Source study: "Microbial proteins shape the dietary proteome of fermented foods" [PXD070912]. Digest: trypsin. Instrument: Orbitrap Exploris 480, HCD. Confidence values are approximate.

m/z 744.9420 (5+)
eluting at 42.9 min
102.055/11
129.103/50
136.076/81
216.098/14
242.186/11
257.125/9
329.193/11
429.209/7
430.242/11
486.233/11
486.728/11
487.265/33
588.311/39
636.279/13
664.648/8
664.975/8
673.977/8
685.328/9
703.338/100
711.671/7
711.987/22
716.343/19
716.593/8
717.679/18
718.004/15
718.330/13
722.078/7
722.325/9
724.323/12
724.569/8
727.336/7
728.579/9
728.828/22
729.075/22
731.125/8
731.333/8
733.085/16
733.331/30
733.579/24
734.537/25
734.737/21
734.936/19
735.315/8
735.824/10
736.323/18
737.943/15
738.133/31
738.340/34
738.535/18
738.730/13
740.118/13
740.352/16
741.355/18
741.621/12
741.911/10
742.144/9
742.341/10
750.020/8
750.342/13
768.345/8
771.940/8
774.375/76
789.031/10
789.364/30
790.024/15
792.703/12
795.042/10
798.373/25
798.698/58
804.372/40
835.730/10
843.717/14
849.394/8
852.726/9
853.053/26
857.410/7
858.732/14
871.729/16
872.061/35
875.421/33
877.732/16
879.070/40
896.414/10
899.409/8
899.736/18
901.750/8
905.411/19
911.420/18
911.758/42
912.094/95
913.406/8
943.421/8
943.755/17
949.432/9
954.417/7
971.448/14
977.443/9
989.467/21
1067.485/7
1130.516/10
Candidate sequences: {"QQHGTTGGYAGDTGRQHGNIGGPYYGTNTADTGTGPR": 0.90}
Precursor error: +1.0 ppm; Matched intensity: 43%; Precursor neutral mass: 3719.674 Da; Order taken from the database: H3-G18, N19-P23, G35-R37
Fragment ions: 136.076 is imm(Y), 216.098 is internal TGG, 257.125 is b2, 329.193 is y3, 429.209 is y9-H2O^2+, 430.242 is y4, 486.233 is y10-H2O^2+, 486.728 is y10-NH3^2+, 487.265 is y5, 588.311 is y6, 636.279 is b6-NH3, 685.328 is y7-H2O, 703.338 is y7, 728.828 is y14-NH3^2+, 735.824 is b15-NH3^2+, 750.020 is b23^3+, 774.375 is y8, 804.372 is b24^3+, 857.410 is y9-H2O, 858.732 is b25^3+, 875.421 is y9, 877.732 is b26^3+, 896.414 is b18-H2O^2+, 905.411 is b18^2+, 911.420 is b27^3+, 911.758 is b27^3+ 13C, 912.094 is b27^3+ 13C2, 949.432 is b28^3+, 971.448 is y10-H2O, 989.467 is y10, 1067.485 is b22-NH3^2+, 1130.516 is y12-NH3